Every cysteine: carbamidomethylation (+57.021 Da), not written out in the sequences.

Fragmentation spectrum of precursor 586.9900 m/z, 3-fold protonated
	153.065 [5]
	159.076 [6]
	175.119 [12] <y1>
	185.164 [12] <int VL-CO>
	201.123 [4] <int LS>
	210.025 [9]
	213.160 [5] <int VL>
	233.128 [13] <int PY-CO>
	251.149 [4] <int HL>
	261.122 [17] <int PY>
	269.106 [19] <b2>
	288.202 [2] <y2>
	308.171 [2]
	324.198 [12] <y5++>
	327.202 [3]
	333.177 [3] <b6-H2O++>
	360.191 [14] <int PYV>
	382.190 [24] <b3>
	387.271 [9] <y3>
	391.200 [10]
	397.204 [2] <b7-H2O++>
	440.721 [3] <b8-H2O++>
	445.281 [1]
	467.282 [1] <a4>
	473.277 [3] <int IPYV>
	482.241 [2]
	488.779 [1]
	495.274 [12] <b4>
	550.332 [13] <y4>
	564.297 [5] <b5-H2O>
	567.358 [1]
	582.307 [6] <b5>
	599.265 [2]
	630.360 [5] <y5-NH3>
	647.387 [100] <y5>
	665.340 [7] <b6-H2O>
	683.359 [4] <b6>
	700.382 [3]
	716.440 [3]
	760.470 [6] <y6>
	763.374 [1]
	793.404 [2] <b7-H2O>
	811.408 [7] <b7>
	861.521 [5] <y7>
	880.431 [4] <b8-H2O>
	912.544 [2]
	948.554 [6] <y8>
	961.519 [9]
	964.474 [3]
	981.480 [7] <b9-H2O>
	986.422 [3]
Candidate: MHLLSTQSTIPYVLR
Match confidence: near certain, 99%
Mods: none
Chemical formula: C79H131N21O22S
Theoretical neutral mass: 1757.9498 Da
Share of listed intensity explained: 84%
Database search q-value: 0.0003
Organism: Salmo salar
Observed mass: 1757.948 Da
Residues the ladder does not order: M1-H2

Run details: This one is from Salmo salar. Protease: trypsin. Tandem mass spectra were obtained on Q Exactive.